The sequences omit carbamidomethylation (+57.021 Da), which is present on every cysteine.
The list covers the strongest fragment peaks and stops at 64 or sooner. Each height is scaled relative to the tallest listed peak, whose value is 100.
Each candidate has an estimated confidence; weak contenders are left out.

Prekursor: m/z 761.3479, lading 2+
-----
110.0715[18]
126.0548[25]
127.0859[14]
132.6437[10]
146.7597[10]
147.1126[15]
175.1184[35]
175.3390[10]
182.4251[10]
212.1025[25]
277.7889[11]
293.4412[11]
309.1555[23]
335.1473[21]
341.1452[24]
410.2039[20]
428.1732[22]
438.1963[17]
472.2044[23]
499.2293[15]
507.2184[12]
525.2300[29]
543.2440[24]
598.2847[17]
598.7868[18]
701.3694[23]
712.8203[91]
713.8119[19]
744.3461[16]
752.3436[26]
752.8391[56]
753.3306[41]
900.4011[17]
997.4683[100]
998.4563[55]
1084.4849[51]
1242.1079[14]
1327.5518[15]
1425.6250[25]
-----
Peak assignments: y1 (175.1184); y2 (335.1473); y3 (472.2044); y4 (543.2440); y8 (900.4011); y9 (997.4683); y9^2 (499.2293); y10 (1084.4849); y13^2 (712.8203); b3 (309.1555); b4 (438.1963); b5 (525.2300); b5-H2O (507.2184); a4 (410.2039); precursor-H2O^2 (752.3436); precursor-NH3^2 (752.8391); int(PN) (212.1025); int(PNE) (341.1452); int(PNES) (428.1732); imm(H) (110.0715)
First choice: PPNESPSNGVAHCR (99%)
Chemical formula: C61H96N22O22S
Calculated monoisotopic mass: 1520.6790 Da
Explained intensity: 64%
Backbone bonds with an ion: 9 of 13
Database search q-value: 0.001
Measured neutral mass: 1520.681 Da
Order taken from the database: P2-N3, S7-V10

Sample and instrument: The enzyme used for digestion was trypsin. Fragmentation was carried out by HCD.